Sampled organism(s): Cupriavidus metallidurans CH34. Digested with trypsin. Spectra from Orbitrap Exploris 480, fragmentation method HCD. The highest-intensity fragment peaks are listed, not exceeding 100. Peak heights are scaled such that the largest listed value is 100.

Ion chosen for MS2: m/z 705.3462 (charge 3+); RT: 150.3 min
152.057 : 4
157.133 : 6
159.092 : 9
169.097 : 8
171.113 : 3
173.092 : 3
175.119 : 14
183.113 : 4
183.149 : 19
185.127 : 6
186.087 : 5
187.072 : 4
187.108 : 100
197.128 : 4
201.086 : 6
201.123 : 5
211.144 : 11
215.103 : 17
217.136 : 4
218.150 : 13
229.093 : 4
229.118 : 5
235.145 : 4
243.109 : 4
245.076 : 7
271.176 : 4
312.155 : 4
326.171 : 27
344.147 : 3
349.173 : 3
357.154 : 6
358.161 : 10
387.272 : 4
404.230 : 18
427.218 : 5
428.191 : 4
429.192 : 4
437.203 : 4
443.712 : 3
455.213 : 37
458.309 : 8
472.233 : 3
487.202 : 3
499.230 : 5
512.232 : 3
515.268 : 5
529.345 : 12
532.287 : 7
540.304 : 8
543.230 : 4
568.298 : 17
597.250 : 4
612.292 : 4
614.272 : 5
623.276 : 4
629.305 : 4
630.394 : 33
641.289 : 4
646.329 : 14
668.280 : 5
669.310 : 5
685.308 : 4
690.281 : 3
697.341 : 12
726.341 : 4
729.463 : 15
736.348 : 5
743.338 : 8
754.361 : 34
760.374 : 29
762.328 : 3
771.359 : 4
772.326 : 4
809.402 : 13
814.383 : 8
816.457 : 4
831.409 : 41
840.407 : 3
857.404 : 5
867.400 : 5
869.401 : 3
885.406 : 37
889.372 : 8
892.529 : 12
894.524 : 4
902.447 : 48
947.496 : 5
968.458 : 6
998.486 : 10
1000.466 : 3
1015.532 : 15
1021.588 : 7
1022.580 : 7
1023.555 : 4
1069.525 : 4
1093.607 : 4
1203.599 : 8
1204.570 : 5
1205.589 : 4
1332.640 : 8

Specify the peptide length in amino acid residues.
The peptide is 19 residues long.

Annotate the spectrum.
218.150	y2
404.230	y3
532.287	y4
646.329	y5
760.374	y6
831.409	y7
902.447	y8
1015.532	y9
1203.599	y11
1332.640	y12
215.103	b2
312.155	b3
669.310	b6
968.458	b9
201.123	y2-NH3
629.305	y5-NH3
814.383	y7-NH3
187.108	a2
157.133	int(LA-CO)
183.149	int(PL-CO)
185.127	int(LA)
186.087	int(AN)
187.072	int(EG)
197.128	int(VP)
211.144	int(PL)
229.093	int(NN)
243.109	int(NQ)
245.076	int(DE)
326.171	int(PLD)
357.154	int(NNQ)
358.161	int(LDE)
428.191	int(ANNQ)
455.213	int(PLDE)
487.202	int(DEIE)
543.230	int(NNQW)
568.298	int(PLDEI)
697.341	int(PLDEIE)
159.092	imm. W

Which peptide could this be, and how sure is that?
DVPLDEIEGMLAANNQWAK
Reliability: 99%
Looks chimeric with: LDDAGM(+15.99)AAQMAEYVTAAVLR/3 at m/z 704.68, with y1 175.119, b2 229.118, b3 344.147, y3 387.272, y4 458.309, y5 529.345, y6 630.394, b7 690.281, y7 729.463, b9 889.372, y8 892.529